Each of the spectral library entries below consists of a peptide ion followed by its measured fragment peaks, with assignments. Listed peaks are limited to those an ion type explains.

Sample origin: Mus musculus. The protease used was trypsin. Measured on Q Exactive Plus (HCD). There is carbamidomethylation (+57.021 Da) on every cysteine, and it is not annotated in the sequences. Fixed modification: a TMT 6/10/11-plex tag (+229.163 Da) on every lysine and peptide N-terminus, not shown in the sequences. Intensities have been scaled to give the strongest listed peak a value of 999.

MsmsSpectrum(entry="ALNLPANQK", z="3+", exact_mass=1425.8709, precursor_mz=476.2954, mz_array=[141.102,169.097,230.169,244.157,273.211,283.140,301.206,376.274,385.221,386.295,414.290,487.306,500.337,504.332,528.333,601.349,613.422,618.375,624.395,641.416,672.385,689.412,769.438,786.461,809.503], intensity_array=[152,106,552,12,72,61,185,351,42,33,240,71,100,99,999,80,149,183,13,312,81,116,41,55,11], assignment=["internal PA-CO","internal PA","cleaved tag","y(2)-NH3^2","a(1)","internal PAN","b(1)","y(1)","y(5)-NH3^2","a(2)","b(2)","y(2)-NH3","a(3)","y(2)","b(3)","y(3)-NH3","a(4)","y(3)","b(4)-NH3","b(4)","y(4)-NH3","y(4)","y(5)-NH3","y(5)","b(6)"])
P(correct): 99%

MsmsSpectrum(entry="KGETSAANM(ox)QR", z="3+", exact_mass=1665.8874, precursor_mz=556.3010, mz_array=[101.071,112.087,158.092,175.118,230.169,286.150,294.217,303.176,387.249,437.772,472.282,481.288,500.255,516.807,534.969,550.298,552.325,609.346,729.361,830.408,1016.472], intensity_array=[17,15,27,114,74,47,22,31,59,22,20,63,17,118,999,21,93,123,25,26,25], assignment=["Q immonium","R-NH3 immonium","y(1)-NH3","y(1)","cleaved tag","y(2)-NH3","b(1)^2","y(2)","b(3)^2","b(4)^2","b(5)-H2O^2","b(5)^2","y(4)-CH4SO","b(6)^2","prec-CH4SO^3","prec-H2O^3","b(7)^2","b(8)^2","y(7)-CH4SO","y(8)-CH4SO","y(10)-CH4SO"])
P(correct): 99%

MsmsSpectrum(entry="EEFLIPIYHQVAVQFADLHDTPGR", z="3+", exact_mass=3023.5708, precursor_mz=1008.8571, mz_array=[101.071,110.071,120.080,136.075,175.118,183.148,200.138,211.143,228.133,230.169,251.149,253.092,266.123,273.133,299.170,301.128,312.165,329.191,331.216,354.139,359.211,365.192,374.206,429.186,430.239,436.228,460.257,488.253,511.263,545.266,607.325,635.320,639.320,682.324,686.376,720.410,738.390,748.404,750.405,795.406,799.937,833.491,835.456,861.487,884.991,910.432,958.538,981.466,1071.622,1128.539,1206.694,1234.687,1238.586,1239.567,1256.598,1355.664,1426.698,1525.767,1526.770,1636.804,1653.814,1654.828], intensity_array=[27,990,54,230,121,129,45,152,66,172,22,33,180,85,44,125,48,192,31,33,87,40,79,98,480,33,32,162,46,51,35,344,67,75,103,80,32,652,349,259,113,56,120,999,27,48,52,72,208,97,35,133,27,58,95,84,144,86,89,22,33,42], assignment=["Q immonium","H immonium","F immonium","Y immonium","y(1)","internal IP-CO","internal QV-CO","internal IP","internal QV","cleaved tag","internal LH","internal HD","internal HQ","y(5)^2","internal QVA","internal YH","y(3)-NH3","y(3)","a(1)","internal HDT","b(1)","internal HQV","internal PIY","internal YHQ","y(4)","internal HQVA","a(2)","b(2)","internal PIYH","y(5)","a(3)","b(3)","internal PIYHQ","y(6)","b(9)^2","a(4)","internal PIYHQV","b(4)","b(10)^2","y(7)","b(11)^2","a(5)","b(12)^2","b(5)","b(13)^2","y(8)","b(6)","y(9)","b(7)","y(10)","a(8)","b(8)","y(11)-H2O","y(11)-NH3","y(11)","y(12)","y(13)","y(14)","y(14) 13C","y(15)-NH3","y(15)","y(15) 13C"])
P(correct): 99%